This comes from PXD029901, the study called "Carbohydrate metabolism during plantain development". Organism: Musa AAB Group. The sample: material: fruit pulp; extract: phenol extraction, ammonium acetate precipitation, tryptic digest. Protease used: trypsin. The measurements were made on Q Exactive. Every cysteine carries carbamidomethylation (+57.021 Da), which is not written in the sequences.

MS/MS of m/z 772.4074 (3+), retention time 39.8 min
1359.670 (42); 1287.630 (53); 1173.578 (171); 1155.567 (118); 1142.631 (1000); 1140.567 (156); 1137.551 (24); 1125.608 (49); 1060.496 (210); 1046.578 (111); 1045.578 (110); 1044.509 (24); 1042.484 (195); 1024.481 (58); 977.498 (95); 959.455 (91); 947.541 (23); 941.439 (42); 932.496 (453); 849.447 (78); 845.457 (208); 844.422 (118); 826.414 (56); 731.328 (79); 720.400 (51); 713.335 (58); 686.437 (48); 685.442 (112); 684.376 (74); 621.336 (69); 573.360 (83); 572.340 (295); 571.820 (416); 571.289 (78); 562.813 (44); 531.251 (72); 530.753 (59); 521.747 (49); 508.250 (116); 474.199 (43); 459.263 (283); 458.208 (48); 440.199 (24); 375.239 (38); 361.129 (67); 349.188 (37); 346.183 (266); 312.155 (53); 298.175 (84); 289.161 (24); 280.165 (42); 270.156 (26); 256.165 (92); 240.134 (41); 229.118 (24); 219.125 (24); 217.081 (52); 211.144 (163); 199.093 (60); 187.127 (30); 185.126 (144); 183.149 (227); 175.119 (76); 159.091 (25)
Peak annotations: 1142.631 y10, 932.496 y8, 571.820 y10²⁺, 459.263 y4, 346.183 y3, 183.149 int. IP-CO, 1060.496 b9, 845.457 y7, 1042.484 b9-H2O, 1173.578 b10, 211.144 int. IP, 185.126 int. AI, 1155.567 b10-H2O, 844.422 b7, 685.442 y6, 1046.578 y9 isotope, 1045.578 y9, 959.455 b8, 298.175 int. PLS, 571.289 int. PLSCL, 175.119 y1, 684.376 int. PLSCLI, 531.251 b4, 530.753 b9²⁺, 713.335 b6-H2O, 826.414 b7-H2O, 217.081 int. DT, 1125.608 y10-NH3, 521.747 b9-H2O²⁺, 458.208 int. PLSC, 562.813 y10-H2O²⁺, 474.199 int. ICEA, 280.165 int. PLS-H2O, 941.439 b8-H2O, 240.134 b2-H2O, 289.161 y2, 229.118 int. ID
Best candidate: EKICEAIDTIPLSCLIIGNR (secure)
PTMs: only the fixed ones; Mass error: -0.9 ppm; Cleavages seen: 13 of 19; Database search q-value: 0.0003